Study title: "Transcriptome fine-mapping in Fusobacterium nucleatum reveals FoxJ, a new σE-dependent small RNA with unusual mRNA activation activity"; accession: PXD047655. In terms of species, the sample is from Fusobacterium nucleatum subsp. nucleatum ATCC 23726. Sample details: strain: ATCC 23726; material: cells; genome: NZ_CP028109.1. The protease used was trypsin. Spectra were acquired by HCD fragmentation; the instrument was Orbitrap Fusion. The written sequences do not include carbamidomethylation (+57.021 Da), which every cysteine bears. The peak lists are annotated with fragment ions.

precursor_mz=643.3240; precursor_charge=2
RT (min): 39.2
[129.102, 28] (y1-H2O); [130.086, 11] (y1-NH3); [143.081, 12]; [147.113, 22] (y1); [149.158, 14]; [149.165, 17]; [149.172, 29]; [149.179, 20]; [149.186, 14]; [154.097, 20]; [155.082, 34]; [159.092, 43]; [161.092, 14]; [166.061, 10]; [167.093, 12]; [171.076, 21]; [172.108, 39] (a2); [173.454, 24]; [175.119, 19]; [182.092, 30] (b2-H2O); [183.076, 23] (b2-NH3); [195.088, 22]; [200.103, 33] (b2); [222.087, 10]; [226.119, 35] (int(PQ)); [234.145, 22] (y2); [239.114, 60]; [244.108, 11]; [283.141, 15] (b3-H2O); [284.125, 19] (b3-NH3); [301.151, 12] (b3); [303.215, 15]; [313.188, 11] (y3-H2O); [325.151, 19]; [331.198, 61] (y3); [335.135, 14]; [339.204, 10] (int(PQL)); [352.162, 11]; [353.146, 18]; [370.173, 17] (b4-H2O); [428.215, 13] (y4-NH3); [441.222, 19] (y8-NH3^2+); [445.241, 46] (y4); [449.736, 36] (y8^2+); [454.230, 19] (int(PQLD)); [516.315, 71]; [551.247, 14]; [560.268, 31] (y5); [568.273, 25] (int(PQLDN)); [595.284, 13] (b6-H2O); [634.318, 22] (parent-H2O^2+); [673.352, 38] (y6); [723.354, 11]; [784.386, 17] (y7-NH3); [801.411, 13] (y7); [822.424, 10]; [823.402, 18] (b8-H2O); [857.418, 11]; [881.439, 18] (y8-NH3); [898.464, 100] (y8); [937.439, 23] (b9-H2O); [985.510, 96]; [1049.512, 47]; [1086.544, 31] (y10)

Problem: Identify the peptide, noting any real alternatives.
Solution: QATSPQLDNPSK
Reliability: high